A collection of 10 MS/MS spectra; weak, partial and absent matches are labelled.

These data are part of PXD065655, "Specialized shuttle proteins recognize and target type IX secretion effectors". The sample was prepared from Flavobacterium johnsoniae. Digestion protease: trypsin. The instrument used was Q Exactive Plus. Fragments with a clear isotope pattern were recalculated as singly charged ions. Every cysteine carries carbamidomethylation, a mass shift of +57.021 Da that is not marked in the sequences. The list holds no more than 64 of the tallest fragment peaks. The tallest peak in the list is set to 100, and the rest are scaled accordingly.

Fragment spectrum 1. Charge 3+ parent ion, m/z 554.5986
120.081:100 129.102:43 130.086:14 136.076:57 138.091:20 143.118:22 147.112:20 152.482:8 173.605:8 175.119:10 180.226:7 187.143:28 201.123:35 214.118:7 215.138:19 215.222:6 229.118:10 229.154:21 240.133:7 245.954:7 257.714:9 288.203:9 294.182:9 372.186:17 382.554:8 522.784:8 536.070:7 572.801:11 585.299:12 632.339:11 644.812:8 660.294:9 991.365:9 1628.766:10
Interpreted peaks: 147.11 y1 +K; 294.18 y2 +F; 372.19 b4; 585.30 b6 +VN; 129.10 y1-H2O; 130.09 y1-NH3; 120.08 imm. F; 136.08 imm. Y
Assignment: KGDAVNFSEEQYFK, probability 90%
Modified residues: none
Molecular formula: C75H108N18O25
Monoisotopic mass: 1660.7733 Da
Precursor mass error: +0.4 ppm
Share of listed intensity explained: 46%
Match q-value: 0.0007
Source protein: non-reducing end alpha-L-arabinofuranosidase (Fjoh_1118, A5FKX4)
Residues: 271-284
Precursor neutral mass: 1660.774 Da
Order not shown by the fragments: K1-A4, V5-N6, F7-Y12

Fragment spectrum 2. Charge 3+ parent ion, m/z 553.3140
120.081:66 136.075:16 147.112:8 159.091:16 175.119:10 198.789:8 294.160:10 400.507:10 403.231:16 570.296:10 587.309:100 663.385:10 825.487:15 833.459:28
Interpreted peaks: 175.12 y1 +R; 403.23 y3 +LD; 587.31 y5 +PS; 294.16 y5++; 833.46 y7 +FV; 825.49 b7; 570.30 y5-NH3; 120.08 imm. F
Assignment: KIDNQILFVPSLDR, probability 90%
Modified residues: none
Molecular formula: C75H124N20O22
Monoisotopic mass: 1656.9199 Da
Precursor mass error: +0.2 ppm
Share of listed intensity explained: 79%
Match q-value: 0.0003
Source protein: TonB-dependent receptor, plug (Fjoh_3179, A5FF33)
Residues: 611-624
Precursor neutral mass: 1656.920 Da
Order not shown by the fragments: K1-L7, F8-V9, P10-S11, L12-D13

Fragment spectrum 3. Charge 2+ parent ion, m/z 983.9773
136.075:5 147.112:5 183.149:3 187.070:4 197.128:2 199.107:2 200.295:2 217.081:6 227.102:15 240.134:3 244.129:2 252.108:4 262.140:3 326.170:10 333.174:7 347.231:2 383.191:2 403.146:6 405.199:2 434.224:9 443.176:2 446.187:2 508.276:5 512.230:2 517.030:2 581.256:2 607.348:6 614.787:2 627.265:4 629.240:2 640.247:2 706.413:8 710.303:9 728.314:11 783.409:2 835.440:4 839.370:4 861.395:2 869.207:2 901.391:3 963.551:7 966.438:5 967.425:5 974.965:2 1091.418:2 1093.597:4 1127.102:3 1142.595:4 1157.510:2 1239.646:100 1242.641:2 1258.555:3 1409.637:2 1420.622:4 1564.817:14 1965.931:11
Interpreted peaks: 405.20 y3 +KEE; 1142.60 y10; 1239.65 y11 +P; 1564.82 y14 +PEV; 187.07 b2 +GE; 403.15 b4 +DT; 629.24 b6 +PE; 728.31 b7 +V; 710.30 b7-H2O; 974.97 p-H2O++; 197.13 int(VP); 199.11 int(TP); 217.08 int(DT); 227.10 int(PE); 326.17 int(PEV); 443.18 int(EDTP); 508.28 int(PPAIE); 607.35 int(PPAIEV)
Assignment: GEDTPEVPPAIEVVEKEE, probability 90%
Modified residues: none
Molecular formula: C85H135N19O34
Monoisotopic mass: 1965.9419 Da
Precursor mass error: -0.9 ppm
Share of listed intensity explained: 59%
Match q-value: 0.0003
Source protein: Flotillin (SAMN05444388_10855, A0A1M5R9L7)
Residues: 487-504
Precursor neutral mass: 1965.940 Da
Order not shown by the fragments: G1-E2, D3-T4, P5-E6, P9-E15, K16-E18

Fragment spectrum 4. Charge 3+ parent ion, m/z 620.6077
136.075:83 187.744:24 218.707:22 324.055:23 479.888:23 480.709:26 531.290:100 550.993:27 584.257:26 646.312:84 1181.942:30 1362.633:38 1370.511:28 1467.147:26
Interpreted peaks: 531.29 y5; 646.31 y6 +D; 136.08 imm. Y
Assignment: TTQSM(ox)LSDGNYDGAIDR, probability 60%
Precursor neutral mass: 1858.801 Da

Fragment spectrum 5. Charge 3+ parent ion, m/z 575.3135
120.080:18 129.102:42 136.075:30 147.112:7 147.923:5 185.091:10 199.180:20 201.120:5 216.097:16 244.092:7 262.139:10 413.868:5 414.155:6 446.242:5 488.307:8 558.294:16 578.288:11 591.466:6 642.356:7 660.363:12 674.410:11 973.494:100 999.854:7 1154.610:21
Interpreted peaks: 147.11 y1 +K; 262.14 y2 +D; 488.31 y4 +LL; 674.41 y6 +SV; 1154.61 y10; 244.09 b2 +NE; 129.10 y1-H2O; 216.10 a2; 446.24 int(KPGY); 136.08 imm. Y
Assignment: NEVVKPGYYSVLLDK, probability 90%
Modified residues: none
Molecular formula: C80H126N18O24
Monoisotopic mass: 1722.9192 Da
Precursor mass error: -0.3 ppm
Share of listed intensity explained: 41%
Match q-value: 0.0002
Precursor neutral mass: 1722.919 Da
Order not shown by the fragments: N1-E2, V3-K5, P6-Y9, S10-V11

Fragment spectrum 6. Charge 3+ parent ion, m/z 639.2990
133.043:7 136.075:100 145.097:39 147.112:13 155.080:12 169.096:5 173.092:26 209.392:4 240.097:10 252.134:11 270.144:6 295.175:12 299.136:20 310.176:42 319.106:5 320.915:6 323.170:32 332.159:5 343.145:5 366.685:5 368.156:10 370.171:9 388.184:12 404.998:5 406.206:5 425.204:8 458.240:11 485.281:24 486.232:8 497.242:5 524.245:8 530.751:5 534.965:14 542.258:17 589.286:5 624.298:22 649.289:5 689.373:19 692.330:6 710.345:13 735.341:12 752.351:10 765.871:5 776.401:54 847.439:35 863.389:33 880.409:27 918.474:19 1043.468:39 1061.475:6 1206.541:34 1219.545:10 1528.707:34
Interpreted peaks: 147.11 y1 +K; 310.18 y2 +Y; 425.20 y3 +D; 624.30 y5 +QA; 752.35 y6 +Q; 880.41 y7 +Q; 1043.47 y8 +Y; 1206.54 y9 +Y; 1528.71 y13; 173.09 b2 +TA; 388.18 b5 +SGA; 542.26 b7 +PG; 710.35 b9 +PA; 863.39 y7-NH3; 155.08 b2-H2O; 299.14 b4-H2O; 370.17 b5-H2O; 524.25 b7-H2O; 692.33 b9-H2O; 145.10 a2; 169.10 int(AP); 252.13 int(PGP); 323.17 int(APGP); 332.16 int(PAY); 486.23 int(PGPAY); 136.08 imm. Y
Assignment: TASGAPGPAYYQQQADYK, probability 99%
Modified residues: none
Molecular formula: C85H122N22O29
Monoisotopic mass: 1914.8748 Da
Precursor mass error: +0.2 ppm
Share of listed intensity explained: 65%
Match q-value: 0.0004
Precursor neutral mass: 1914.875 Da
Order not shown by the fragments: T1-A2, S3-A5, P6-G7, P8-A9, Q14-A15

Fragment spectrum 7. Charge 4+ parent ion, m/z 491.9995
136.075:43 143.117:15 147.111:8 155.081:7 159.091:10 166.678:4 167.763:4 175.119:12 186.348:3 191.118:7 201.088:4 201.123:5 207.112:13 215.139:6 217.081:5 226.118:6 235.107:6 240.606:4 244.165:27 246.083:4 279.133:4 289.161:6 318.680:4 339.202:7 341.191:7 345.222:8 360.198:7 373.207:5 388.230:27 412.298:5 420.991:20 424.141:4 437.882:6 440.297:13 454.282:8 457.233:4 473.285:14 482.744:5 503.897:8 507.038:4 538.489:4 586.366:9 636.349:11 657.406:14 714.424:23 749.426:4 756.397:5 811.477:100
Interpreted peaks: 175.12 y1 +R; 345.22 y3 +GI; 636.35 y6 +GPH; 318.68 y6++; 440.30 b4; 412.30 a4; 159.09 imm. W
Assignment: RLGIPENWM(ox)TDGPHGIR, probability 90%
Modified residues: oxidation on M9
Molecular formula: C85H133N27O25S
Monoisotopic mass: 1963.9687 Da
Precursor mass error: +0.1 ppm
Share of listed intensity explained: 12%
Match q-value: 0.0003
Precursor neutral mass: 1963.969 Da
Order not shown by the fragments: R1-I4, P5-D11, G12-H14, G15-I16

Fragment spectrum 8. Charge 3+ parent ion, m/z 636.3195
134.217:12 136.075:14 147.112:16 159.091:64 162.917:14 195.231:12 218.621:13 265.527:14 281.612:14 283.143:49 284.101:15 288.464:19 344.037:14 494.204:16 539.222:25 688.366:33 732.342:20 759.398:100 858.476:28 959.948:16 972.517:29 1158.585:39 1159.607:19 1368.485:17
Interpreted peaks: 147.11 y1 +K; 688.37 y6; 759.40 y7 +A; 858.48 y8 +V; 972.52 y9 +N; 1158.59 y10 +W; 539.22 b5; 732.34 b7-NH3; 283.14 a2; 136.08 imm. Y; 159.09 imm. W
Assignment: FYGGNPIWNVAEQQGVK, probability 90%
Modified residues: none
Molecular formula: C88H127N23O25
Monoisotopic mass: 1905.9373 Da
Precursor mass error: -0.4 ppm
Share of listed intensity explained: 68%
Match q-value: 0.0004
Source protein: Alkaline phosphatase D (SAMN05444388_10154, A0A1M5FQN9)
Residues: 116-132
Precursor neutral mass: 1905.937 Da
Order not shown by the fragments: F1-N5, P6-I7, E12-V16

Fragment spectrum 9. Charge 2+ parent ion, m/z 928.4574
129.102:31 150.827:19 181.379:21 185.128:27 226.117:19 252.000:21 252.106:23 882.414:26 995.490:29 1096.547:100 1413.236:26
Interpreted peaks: 882.41 y7; 995.49 y8 +I; 1096.55 y9 +T; 185.13 b2 +LA; 129.10 y1-H2O
Assignment: LAAENNFTIDYIENTK, probability 90%
Modified residues: none
Molecular formula: C82H126N20O29
Monoisotopic mass: 1854.9000 Da
Precursor mass error: +0.2 ppm
Share of listed intensity explained: 62%
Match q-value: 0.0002
Source protein: ThuA-like domain-containing protein (SAMN05444388_10278, A0A1M5IG88)
Residues: 77-92
Precursor neutral mass: 1854.900 Da
Order not shown by the fragments: L1-A2, A3-F7, D10-K16

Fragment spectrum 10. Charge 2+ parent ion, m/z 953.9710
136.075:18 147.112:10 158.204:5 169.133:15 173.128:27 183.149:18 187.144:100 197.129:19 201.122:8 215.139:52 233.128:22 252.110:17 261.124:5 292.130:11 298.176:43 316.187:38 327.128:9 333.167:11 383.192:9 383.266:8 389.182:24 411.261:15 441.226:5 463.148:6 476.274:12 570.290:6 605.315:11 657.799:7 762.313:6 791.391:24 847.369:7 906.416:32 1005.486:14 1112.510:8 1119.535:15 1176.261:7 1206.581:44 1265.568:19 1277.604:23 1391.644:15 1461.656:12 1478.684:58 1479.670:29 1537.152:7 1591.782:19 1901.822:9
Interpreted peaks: 147.11 y1 +K; 476.27 y4 +DIT; 605.32 y5 +E; 791.39 y6 +W; 906.42 y7 +D; 1005.49 y8 +V; 1119.54 y9 +N; 1206.58 y10 +S; 1277.60 y11 +A; 1391.64 y12 +N; 1478.68 y13 +S; 1591.78 y14 +I; 215.14 b2 +TI; 316.19 b3 +T; 1461.66 y13-NH3; 197.13 b2-H2O; 298.18 b3-H2O; 411.26 b4-H2O; 187.14 a2; 173.13 int(IS-CO); 201.12 int(IS)
Assignment: TITISNASNVDWEDITK, probability 99%
Modified residues: none
Molecular formula: C82H131N21O31
Monoisotopic mass: 1905.9320 Da
Precursor mass error: -2.4 ppm
Share of listed intensity explained: 67%
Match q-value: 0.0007
Source protein: Uncharacterized protein (SAMN05444388_102506, A0A1M5JFT4)
Residues: 81-97
Precursor neutral mass: 1905.927 Da
Order not shown by the fragments: T1-I2, D14-T16